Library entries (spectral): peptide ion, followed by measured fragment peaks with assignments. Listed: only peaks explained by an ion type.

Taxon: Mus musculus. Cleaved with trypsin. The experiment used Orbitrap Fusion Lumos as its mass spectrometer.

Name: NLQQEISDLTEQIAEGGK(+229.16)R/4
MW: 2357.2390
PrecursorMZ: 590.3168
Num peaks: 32
102.055 11 Imm-E
175.119 9 y1
183.113 9 int. IS-H2O
200.139 21 a2
201.123 8 int. IS
228.134 11 b2
230.170 32 intact tag
231.097 8 int. TE
240.098 14 int. QE-H2O
258.108 11 int. QE
323.714 16 y4^2
356.193 11 b3
386.167 10 int. QQE
423.753 30 y6^2
480.295 33 y7^2
484.249 8 b4
535.320 8 y8-H2O^2
535.812 11 y8-NH3^2
544.324 60 y8^2
599.839 11 y9-H2O^2
608.845 86 y9^2
613.293 30 b5
650.364 8 y10-H2O^2
659.369 100 y10^2
706.905 6 y11-H2O^2
715.911 22 y11^2
726.376 8 b6
773.423 18 y12^2
807.933 12 y13-H2O^2
816.940 41 y13^2
873.481 6 y14^2
928.434 9 b8
Posterior probability: 99%

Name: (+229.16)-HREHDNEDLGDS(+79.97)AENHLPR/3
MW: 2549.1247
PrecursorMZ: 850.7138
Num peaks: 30
110.071 30 Imm-H
112.087 7 Imm-R-NH3
175.119 21 y1
230.170 46 intact tag
255.145 7 y2-NH3
272.171 20 y2
367.229 7 b1
385.256 10 y3
395.219 8 b4^2
444.219 5 b5-NH3^2
452.733 30 b5^2
509.753 6 b6^2
522.314 7 y4
574.275 15 b7^2
595.795 7 y11-H3PO4^2
622.783 6 b8-H2O^2
623.274 7 b8-NH3^2
631.789 63 b8^2
636.359 7 y5
716.844 8 b10^2
774.355 25 b11^2
808.866 8 b12-H3PO4^2
818.056 100 p-H3PO4^3
836.440 10 y7
905.457 13 y8-H3PO4
908.906 10 b14-H3PO4^2
965.927 21 b15-H3PO4^2
1077.505 25 y10-H3PO4
1190.590 18 y11-H3PO4
1262.567 7 b8
Posterior probability: 99%

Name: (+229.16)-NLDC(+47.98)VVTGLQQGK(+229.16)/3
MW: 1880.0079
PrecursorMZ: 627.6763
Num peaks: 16
230.170 44 intact tag
258.144 30 int. VTG
344.213 10 b1
376.275 25 y1
433.297 100 y2
457.297 15 b2
544.329 20 a3
561.355 73 y3
572.324 29 b3
655.357 10 y10^2
672.387 30 y4-NH3
689.414 34 y4
723.318 55 b4
794.391 10 a5
822.385 33 b5
859.519 9 y6
Posterior probability: 90%

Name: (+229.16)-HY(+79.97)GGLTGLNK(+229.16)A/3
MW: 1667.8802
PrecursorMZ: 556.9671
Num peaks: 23
216.042 14 Imm-Y(ph)
230.170 42 intact tag
334.144 15 b3^2
362.654 50 b4^2
367.229 12 b1
419.196 19 b5^2
447.312 43 y2
460.715 62 b6-H2O^2
469.720 6 b6^2
489.225 32 b7-H2O^2
498.230 41 b7^2
544.328 16 y3-NH3
561.355 100 y3
667.280 7 b3
674.439 13 y4
724.301 51 b4
731.461 35 y5
809.390 24 a5
832.509 10 y6
837.385 29 b5
920.422 13 b6-H2O
977.443 13 b7-H2O
995.453 13 b7
Posterior probability: 99%

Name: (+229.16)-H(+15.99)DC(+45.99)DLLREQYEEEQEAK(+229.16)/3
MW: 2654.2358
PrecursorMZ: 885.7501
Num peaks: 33
102.055 14 Imm-E
110.071 17 Imm-H
136.076 7 Imm-Y
230.170 100 intact tag
241.082 14 int. EE-H2O
259.092 11 int. EE
355.229 15 a1
376.275 52 y1
381.640 8 b4^2
383.224 25 b1
447.313 46 y2
498.250 38 b2
576.355 27 y3
628.289 8 b8-H2O^2
687.390 8 y4-NH3
704.414 20 y4
762.274 36 b4
833.456 18 y5
847.374 10 b11^2
875.359 15 b5
880.081 46 p-NH3^3
947.491 32 y13^2
947.991 53 y13^2 isotope
962.498 14 y6
976.420 12 b13^2
988.441 13 b6
1079.502 17 y15^2
1080.003 36 y15^2 isotope
1104.972 8 b15^2
1105.469 14 b15^2 isotope
1137.015 20 y16^2
1137.516 39 y16^2 isotope
1254.601 9 y8
Posterior probability: 90%